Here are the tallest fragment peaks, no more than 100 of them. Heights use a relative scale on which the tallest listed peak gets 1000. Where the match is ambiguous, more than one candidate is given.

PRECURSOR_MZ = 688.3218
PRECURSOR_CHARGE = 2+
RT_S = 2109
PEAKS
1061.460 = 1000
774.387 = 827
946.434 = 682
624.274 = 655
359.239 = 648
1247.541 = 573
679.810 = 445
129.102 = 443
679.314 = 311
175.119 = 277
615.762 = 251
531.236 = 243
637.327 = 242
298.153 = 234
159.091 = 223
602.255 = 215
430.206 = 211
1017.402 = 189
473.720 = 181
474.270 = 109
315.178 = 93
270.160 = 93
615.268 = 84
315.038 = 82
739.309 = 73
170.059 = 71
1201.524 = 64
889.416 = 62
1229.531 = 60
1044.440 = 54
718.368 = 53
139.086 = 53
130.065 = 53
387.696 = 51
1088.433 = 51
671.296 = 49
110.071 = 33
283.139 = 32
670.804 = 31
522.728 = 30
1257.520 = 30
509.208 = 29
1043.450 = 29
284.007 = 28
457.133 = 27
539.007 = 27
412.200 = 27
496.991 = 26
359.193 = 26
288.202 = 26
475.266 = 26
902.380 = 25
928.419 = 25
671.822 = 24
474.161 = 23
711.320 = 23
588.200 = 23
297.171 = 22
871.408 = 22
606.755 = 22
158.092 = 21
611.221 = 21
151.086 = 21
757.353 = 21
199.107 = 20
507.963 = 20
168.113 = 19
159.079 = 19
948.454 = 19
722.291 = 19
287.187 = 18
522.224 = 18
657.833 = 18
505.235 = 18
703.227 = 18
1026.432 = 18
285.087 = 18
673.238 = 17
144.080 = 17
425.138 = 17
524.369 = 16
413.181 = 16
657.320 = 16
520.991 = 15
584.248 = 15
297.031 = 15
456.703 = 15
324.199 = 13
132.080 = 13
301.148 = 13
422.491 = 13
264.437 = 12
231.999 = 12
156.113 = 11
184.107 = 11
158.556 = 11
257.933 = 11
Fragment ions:
  110.071 immonium H
  158.092 y_1-NH3
  159.091 immonium W
  175.119 y_1
  287.187 a_2
  288.202 y_2
  297.171 b_2-H2O
  298.153 b_2-NH3
  315.178 b_2
  359.239 y_3
  387.696 y_6²⁺
  412.200 b_3-H2O
  413.181 b_3-NH3
  425.138 internal DGDH
  430.206 b_3
  473.720 y_8²⁺
  474.161 internal WDGD
  474.270 y_4
  509.208 b_8²⁺
  522.224 y_9-H2O²⁺
  531.236 y_9²⁺
  584.248 b_5-H2O
  602.255 b_5
  615.268 y_10-H2O²⁺
  615.762 y_10-NH3²⁺
  624.274 y_10²⁺
  637.327 y_5
  679.314 p-H2O²⁺
  679.810 p-NH3²⁺
  711.320 a_6
  722.291 b_6-NH3
  739.309 b_6
  757.353 y_6-NH3
  774.387 y_6
  871.408 y_7-H2O
  889.416 y_7
  902.380 b_7
  928.419 y_8-H2O
  946.434 y_8
  1017.402 b_8
  1043.450 y_9-H2O
  1044.440 y_9-NH3
  1061.460 y_9
  1088.433 b_9
  1201.524 b_10
  1229.531 y_10-H2O
  1247.541 y_10
Peptide: KWDGDHYDALR
Reliability: firm
Molecular formula: C61H86N18O19; Calculated mass: 1374.6317 Da; Explained intensity: 83%; Species: Homo sapiens; Observed mass: 1374.629 Da; Residues the ladder does not order: none

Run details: The sample under study is from Homo sapiens. Cleaved with trypsin. Fragmentation was carried out by HCD.